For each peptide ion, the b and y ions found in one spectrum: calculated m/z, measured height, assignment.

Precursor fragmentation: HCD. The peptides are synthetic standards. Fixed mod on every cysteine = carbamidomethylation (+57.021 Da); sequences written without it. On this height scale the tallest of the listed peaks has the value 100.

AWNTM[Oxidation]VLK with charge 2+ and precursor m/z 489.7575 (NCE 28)
[
147.113	9 "y1",
258.124	51 "b2",
260.197	4 "y2",
359.265	3 "y3",
372.167	2 "b3",
454.239	9 "y7²⁺",
506.301	4 "y4",
607.348	16 "y5",
719.318	1 "b6",
721.391	100 "y6",
907.471	3 "y7"
]

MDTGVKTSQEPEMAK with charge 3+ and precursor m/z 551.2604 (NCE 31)
[
147.113	30 "y1",
218.150	18 "y2",
247.075	62 "b2",
288.147	21 "y5²⁺",
348.122	7 "b3",
349.190	21 "y3",
478.233	9 "y4",
504.212	4 "b5",
539.248	5 "b10²⁺",
574.784	34 "y10²⁺",
575.286	100 "y5",
624.319	7 "y11²⁺",
632.307	2 "b6",
652.295	2 "b12²⁺",
652.829	30 "y12²⁺",
703.353	96 "y13²⁺",
733.355	4 "b7",
760.867	95 "y14²⁺",
832.387	20 "y7",
919.419	16 "y8",
948.445	5 "b9",
1020.467	30 "y9",
1148.562	9 "y10"
]

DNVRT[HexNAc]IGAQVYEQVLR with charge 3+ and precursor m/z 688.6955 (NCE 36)
[
175.119	78 "y1",
230.077	46 "b2",
288.203	20 "y2",
329.146	12 "b3",
387.271	12 "y3",
485.247	23 "b4",
515.330	60 "y4",
644.373	48 "y5",
790.420	7 "y12²⁺",
807.436	100 "y6",
906.504	53 "y7",
1034.563	17 "y8",
1105.600	10 "y9",
1158.575	7 "b9",
1162.621	47 "y10",
1275.706	18 "y11"
]

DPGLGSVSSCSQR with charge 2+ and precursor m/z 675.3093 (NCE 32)
[
175.119	4 "y1",
213.087	21 "b2",
270.108	54 "b3",
303.178	1 "y2",
383.193	11 "b4",
390.210	2 "y3",
440.214	9 "b5",
527.246	5 "b6",
550.240	3 "y4",
617.796	10 "y12²⁺",
626.314	3 "b7",
637.272	10 "y5",
724.304	39 "y6",
823.373	17 "y7",
910.405	22 "y8",
967.426	100 "y9",
1080.510	10 "y10",
1137.532	14 "y11"
]

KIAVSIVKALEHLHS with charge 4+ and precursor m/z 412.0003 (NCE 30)
[
106.050	30 "y1",
242.186	7 "b2",
243.109	44 "y2",
247.130	14 "y4²⁺",
311.651	3 "y5²⁺",
312.175	4 "y8³⁺",
313.223	15 "b3",
345.198	25 "y9³⁺",
356.193	21 "y3",
368.193	4 "y6²⁺",
382.893	8 "y10³⁺",
403.711	16 "y7²⁺",
411.903	18 "y11³⁺",
430.603	3 "b12³⁺",
444.926	11 "y12³⁺",
455.808	3 "b9²⁺",
467.759	88 "y8²⁺",
468.605	16 "y13³⁺",
493.252	21 "y4",
499.324	32 "b5",
506.300	14 "y14³⁺",
512.350	1 "b10²⁺",
513.984	3 "b14³⁺",
517.293	70 "y9²⁺",
573.835	22 "y10²⁺",
612.408	22 "b6",
617.351	100 "y11²⁺",
622.294	12 "y5",
645.401	3 "b12²⁺",
666.885	34 "y12²⁺",
701.943	3 "b13²⁺",
702.404	33 "y13²⁺",
711.476	5 "b7",
735.378	12 "y6",
806.416	32 "y7",
934.510	10 "y8",
1033.579	4 "y9"
]

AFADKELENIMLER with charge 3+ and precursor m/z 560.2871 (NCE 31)
[
175.119	13 "y1",
219.113	31 "b2",
274.647	3 "y4²⁺",
290.150	3 "b3",
304.162	11 "y2",
331.189	1 "y5²⁺",
405.177	2 "b4",
417.246	45 "y3",
452.724	1 "b8²⁺",
509.746	3 "b9²⁺",
533.272	2 "b5",
548.286	100 "y4",
566.288	2 "b10²⁺",
637.842	14 "y10²⁺",
661.370	19 "y5",
662.314	6 "b6",
695.356	11 "y11²⁺",
730.874	51 "y12²⁺",
775.398	29 "b7",
804.409	5 "y13²⁺",
904.441	23 "b8",
1017.540	14 "y8",
1018.484	20 "b9",
1131.568	3 "b10",
1146.582	12 "y9"
]

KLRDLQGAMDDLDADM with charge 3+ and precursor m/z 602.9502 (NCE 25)
[
150.058	45 "y1",
265.085	37 "y2",
336.122	3 "y3",
441.761	1 "b8²⁺",
451.149	1 "y4",
507.282	3 "b9²⁺",
513.314	1 "b4",
564.795	5 "b10²⁺",
622.309	32 "b11²⁺",
678.851	28 "b12²⁺",
736.364	69 "b13²⁺",
754.457	2 "b6",
771.883	52 "b14²⁺",
829.396	100 "b15²⁺",
882.516	2 "b8",
1013.556	1 "b9"
]

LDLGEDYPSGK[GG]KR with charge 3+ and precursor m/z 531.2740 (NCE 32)
[
175.119	6 "y1",
229.118	30 "b2",
303.214	3 "y2",
342.202	2 "b3",
345.206	1 "y5²⁺",
393.733	37 "y6²⁺",
475.264	28 "y7²⁺",
532.778	11 "y8²⁺",
545.352	1 "y3",
597.299	12 "y9²⁺",
602.373	7 "y4",
625.810	61 "y10²⁺",
682.352	37 "y11²⁺",
689.405	16 "y5",
739.865	26 "y12²⁺",
786.458	100 "y6",
949.521	14 "y7",
1064.548	10 "y8",
1193.591	1 "y9",
1250.612	4 "y10"
]

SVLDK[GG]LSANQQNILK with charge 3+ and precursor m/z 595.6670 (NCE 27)
[
147.113	12 "y1",
187.108	46 "b2",
260.197	13 "y2",
300.192	3 "b3",
373.281	2 "y3",
429.240	4 "b7²⁺",
464.759	2 "b8²⁺",
487.324	8 "y4",
508.280	2 "y9²⁺",
564.822	2 "y10²⁺",
615.382	12 "y5",
657.357	3 "b5",
685.891	19 "y11²⁺",
743.405	44 "y12²⁺",
763.402	4 "b13²⁺",
770.441	2 "b6",
799.947	100 "y13²⁺",
857.484	20 "y7",
928.510	17 "b8",
1015.553	40 "y9",
1128.637	19 "y10"
]

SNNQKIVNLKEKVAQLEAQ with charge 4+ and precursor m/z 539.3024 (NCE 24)
[
147.076	34 "y1",
202.082	5 "b2",
218.114	9 "y2",
392.719	1 "b7²⁺",
444.184	1 "b4",
449.741	2 "b8²⁺",
499.291	1 "b13³⁺",
506.283	3 "b9²⁺",
565.656	2 "b15³⁺",
570.330	2 "b10²⁺",
603.351	10 "b16³⁺",
634.852	2 "b11²⁺",
646.365	53 "b17³⁺",
651.709	4 "y17³⁺",
670.044	100 "b18³⁺",
685.363	4 "b6",
748.433	2 "b13²⁺",
783.952	3 "b14²⁺",
784.431	5 "b7",
847.981	3 "b15²⁺",
898.474	2 "b8",
904.523	3 "b16²⁺",
969.044	2 "b17²⁺",
1011.558	2 "b9"
]

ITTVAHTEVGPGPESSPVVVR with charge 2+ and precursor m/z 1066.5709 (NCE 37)
[
175.119	35 "y1",
215.139	11 "b2",
274.187	10 "y2",
316.187	8 "b3",
569.377	23 "y5",
623.351	19 "b6",
656.409	9 "y6",
724.399	19 "b7",
743.441	27 "y7",
853.441	22 "b8",
952.510	10 "b9",
969.536	11 "y9",
1009.531	9 "b10",
1026.558	11 "y10",
1123.611	61 "y11",
1163.605	12 "b12",
1180.632	100 "y12",
1279.700	46 "y13",
1408.743	32 "y14",
1509.791	43 "y15",
1646.850	13 "y16",
1717.887	8 "y17"
]